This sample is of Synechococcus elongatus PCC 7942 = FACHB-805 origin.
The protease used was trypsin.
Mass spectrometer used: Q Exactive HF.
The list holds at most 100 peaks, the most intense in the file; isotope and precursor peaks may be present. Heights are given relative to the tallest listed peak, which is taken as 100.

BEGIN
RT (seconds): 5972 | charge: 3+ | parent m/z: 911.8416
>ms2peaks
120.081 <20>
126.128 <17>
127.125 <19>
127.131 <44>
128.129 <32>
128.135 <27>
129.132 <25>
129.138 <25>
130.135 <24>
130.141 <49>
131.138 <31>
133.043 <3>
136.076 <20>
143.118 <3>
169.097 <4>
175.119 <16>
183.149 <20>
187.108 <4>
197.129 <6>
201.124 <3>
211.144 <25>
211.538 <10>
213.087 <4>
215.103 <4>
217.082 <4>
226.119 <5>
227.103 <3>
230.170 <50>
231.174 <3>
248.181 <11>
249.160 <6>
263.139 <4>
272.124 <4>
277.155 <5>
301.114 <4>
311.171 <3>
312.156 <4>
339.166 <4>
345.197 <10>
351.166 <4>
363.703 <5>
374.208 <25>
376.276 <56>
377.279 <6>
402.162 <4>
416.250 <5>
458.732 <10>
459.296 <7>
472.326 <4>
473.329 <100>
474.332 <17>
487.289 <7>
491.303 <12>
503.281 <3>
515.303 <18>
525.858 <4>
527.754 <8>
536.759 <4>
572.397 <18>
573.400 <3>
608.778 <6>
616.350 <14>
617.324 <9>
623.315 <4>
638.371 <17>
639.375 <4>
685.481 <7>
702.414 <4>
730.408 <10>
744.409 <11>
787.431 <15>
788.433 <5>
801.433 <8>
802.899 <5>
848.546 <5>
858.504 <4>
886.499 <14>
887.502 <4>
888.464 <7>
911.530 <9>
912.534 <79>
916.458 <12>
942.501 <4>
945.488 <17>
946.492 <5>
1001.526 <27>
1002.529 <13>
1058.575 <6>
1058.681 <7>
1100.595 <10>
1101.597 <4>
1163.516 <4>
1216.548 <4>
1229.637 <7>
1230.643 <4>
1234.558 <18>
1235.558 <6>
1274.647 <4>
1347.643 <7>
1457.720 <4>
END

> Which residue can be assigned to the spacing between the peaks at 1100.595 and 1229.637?
Between the peaks lies a gap of 129.042, matching glutamate (E), for which the residue mass is 129.043.

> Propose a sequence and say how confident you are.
{"[TMT6plex]-WSNLGVDVENNFAPLYIVPK[TMT6plex]": 0.99}

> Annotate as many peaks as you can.
120.081 imm F, 126.128 tag reporter, 127.125 tag reporter, 127.131 tag reporter, 128.129 tag reporter, 128.135 tag reporter, 129.132 tag reporter, 129.138 tag reporter, 130.135 tag reporter, 130.141 tag reporter, 131.138 tag reporter, 136.076 imm Y, 230.170 intact tag, 231.174 intact tag 13C, 272.124 internal GVD, 374.208 internal PLY, 376.276 y_1, 377.279 y_1 13C, 416.250 b_1, 473.329 y_2, 474.332 y_2 13C, 487.289 internal PLYI, 503.281 b_2, 572.397 y_3, 573.400 y_3 13C, 617.324 b_3, 685.481 y_4, 702.414 a_4, 730.408 b_4, 744.409 y_18³⁺, 787.431 b_5, 788.433 b_5 13C, 848.546 y_5, 858.504 a_6, 886.499 b_6, 887.502 b_6 13C, 1001.526 b_7, 1002.529 b_7 13C, 1058.681 y_7, 1100.595 b_8, 1101.597 b_8 13C, 1229.637 b_9, 1230.643 b_9 13C, 1457.720 b_11